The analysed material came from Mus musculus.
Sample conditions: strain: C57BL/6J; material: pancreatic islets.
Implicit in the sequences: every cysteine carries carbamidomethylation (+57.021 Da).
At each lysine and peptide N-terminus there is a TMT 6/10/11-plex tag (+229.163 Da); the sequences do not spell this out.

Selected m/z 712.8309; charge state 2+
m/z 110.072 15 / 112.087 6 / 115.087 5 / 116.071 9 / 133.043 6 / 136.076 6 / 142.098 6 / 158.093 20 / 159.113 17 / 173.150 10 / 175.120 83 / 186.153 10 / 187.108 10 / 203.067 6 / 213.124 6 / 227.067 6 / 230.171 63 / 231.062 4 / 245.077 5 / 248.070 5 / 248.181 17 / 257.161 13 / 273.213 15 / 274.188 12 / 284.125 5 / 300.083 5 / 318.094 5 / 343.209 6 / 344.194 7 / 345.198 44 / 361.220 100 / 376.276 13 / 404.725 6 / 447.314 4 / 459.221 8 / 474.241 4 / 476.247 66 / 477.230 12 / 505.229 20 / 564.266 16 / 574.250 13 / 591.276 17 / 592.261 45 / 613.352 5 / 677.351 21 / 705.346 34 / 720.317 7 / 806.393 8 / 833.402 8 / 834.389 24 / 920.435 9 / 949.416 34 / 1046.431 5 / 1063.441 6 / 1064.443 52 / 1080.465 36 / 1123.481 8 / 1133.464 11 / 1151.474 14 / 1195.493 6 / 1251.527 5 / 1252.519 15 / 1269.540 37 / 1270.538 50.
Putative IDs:
1) N[Deamidated]CSLEDDSVR (99%)
Molecular formula: C53[13C]4H94N15[15N]O24S | Theoretical neutral mass: 1423.6452 Da | Mass error: +1.4 ppm | Protein's organism: Mus musculus | Neutral mass: 1423.647 Da | Order taken from the database: none
Explained peaks: 112.087 imm(R-17) | 133.043 imm(C(cam)) | 158.093 y(1)-17 | 159.113 int. SV-28 | 175.120 y(1) | 187.108 int. SV | 203.067 int. DS | 227.067 int. ED-18 | 230.171 cleaved tag | 231.062 int. DD | 245.077 int. ED | 248.070 int. CS | 257.161 y(2)-17 | 274.188 y(2) | 300.083 int. DDS-18 | 318.094 int. DDS | 343.209 y(3)-18 | 344.194 y(3)-17 | 345.198 b(1) | 361.220 y(3) | 459.221 y(4)-17 | 476.247 y(4) | 477.230 a(2) | 505.229 b(2) | 564.266 a(3) | 574.250 b(3)-18 | 591.276 y(5) | 592.261 b(3) | 677.351 a(4) | 705.346 b(4) | 720.317 y(6) | 806.393 a(5) | 833.402 y(7) | 834.389 b(5) | 920.435 y(8) | 949.416 b(6) | 1046.431 b(7)-18 | 1063.441 y(9)-17 | 1064.443 b(7) | 1080.465 y(9) | 1123.481 a(8) | 1133.464 b(8)-18 | 1151.474 b(8)